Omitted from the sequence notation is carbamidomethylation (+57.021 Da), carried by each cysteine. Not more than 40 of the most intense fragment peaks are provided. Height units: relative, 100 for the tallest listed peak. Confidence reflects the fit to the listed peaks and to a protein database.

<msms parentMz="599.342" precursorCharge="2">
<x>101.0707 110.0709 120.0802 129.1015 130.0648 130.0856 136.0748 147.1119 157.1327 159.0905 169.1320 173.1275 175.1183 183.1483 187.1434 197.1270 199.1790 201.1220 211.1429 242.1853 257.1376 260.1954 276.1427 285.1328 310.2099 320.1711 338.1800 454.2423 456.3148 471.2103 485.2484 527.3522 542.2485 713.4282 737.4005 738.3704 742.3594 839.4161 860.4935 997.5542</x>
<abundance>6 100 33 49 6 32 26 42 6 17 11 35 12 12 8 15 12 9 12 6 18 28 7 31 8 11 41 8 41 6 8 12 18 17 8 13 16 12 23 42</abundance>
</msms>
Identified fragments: 110.0709 Imm-H | 129.1015 y1-H2O | 147.1119 y1 | 997.5542 y8 | 456.3148 y4 | 338.1800 b3 | 173.1275 a2 | 120.0802 Imm-F | 130.0856 y1-NH3 | 285.1328 internal-HF | 260.1954 y2 | 860.4935 y7 | 257.1376 internal-HF-CO | 542.2485 internal-HFWA | 159.0905 Imm-W | 713.4282 y6 | 742.3594 b6 | 197.1270 internal-PV | 839.4161 b7 | 527.3522 y5 | 320.1711 b3-H2O | 169.1320 internal-PV-CO | 201.1220 b2 | 310.2099 internal-PVL | 485.2484 b4 | 454.2423 internal-WAPV | 471.2103 internal-HFW | 242.1853 y2-H2O
ID: TVHFWAPVLK (secure, 99%)
PTMs: none
Intensity explained: 84%
Backbone bonds with an ion: 8 of 9
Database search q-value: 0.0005
Protein: Mitochondrial pyruvate carrier (DASC09_002820, A0AAV5QEB1)
Position in protein: 16-25
Measured neutral mass: 1196.669 Da
Stretches of unproven order: T1-V2

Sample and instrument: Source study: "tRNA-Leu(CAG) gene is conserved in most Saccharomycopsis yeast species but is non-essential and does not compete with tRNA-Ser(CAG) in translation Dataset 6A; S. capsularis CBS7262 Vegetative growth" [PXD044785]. In terms of species, the sample is from Saccharomycopsis capsularis. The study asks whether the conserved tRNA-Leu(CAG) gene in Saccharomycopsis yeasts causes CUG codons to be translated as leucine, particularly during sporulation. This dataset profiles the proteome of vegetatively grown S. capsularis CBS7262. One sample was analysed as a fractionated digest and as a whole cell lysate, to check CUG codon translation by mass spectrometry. Sample conditions: strain: CBS7262; material: cells; time: vegetative growth, 3 days; medium: YPD agar. Proteolysis: trypsin. The data come from Q Exactive. The software merged each recognised isotope cluster into one peak at charge 1.